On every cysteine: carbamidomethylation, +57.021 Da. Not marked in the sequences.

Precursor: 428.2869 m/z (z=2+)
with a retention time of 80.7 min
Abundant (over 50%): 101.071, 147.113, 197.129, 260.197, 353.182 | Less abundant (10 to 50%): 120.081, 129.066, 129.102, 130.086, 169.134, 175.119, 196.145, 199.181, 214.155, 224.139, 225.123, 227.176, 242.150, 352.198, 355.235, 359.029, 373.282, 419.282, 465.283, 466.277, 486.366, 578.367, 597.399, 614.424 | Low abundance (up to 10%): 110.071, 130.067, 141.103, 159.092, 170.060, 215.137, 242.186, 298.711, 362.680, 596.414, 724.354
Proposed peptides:
* QIQLLLK 0.98
Molecular formula: C40H74N10O10
Precursor error: +0.4 ppm
Share of listed intensity explained: 70%
Bond coverage: 5 of 6
Order not shown by the fragments: Q1-I2
Fragment assignments: 147.113 (y1), 260.197 (y2), 353.182 (b3-NH3), 101.071 (a1), 130.086 (y1-NH3), 129.102 (y1-H2O), 465.283 (b4-H2O), 214.155 (a2), 419.282 (p-H2O++), 597.399 (y5-NH3), 578.367 (b5-H2O), 373.282 (y3), 486.366 (y4), 352.198 (b3-H2O), 614.424 (y5), 242.150 (b2), 355.235 (int. IQL), 225.123 (b2-NH3), 224.139 (b2-H2O), 227.176 (int. LL), 199.181 (int. LL-CO), 242.186 (y2-H2O)

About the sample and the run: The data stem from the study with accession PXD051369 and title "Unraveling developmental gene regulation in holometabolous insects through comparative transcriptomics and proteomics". The specimen is from Bombyx mori. Sample details: material: whole animal; time: egg, freshly laid (white); stage: egg. Proteolysis: trypsin. The spectra come from Orbitrap Exploris 480, and fragmentation was by HCD.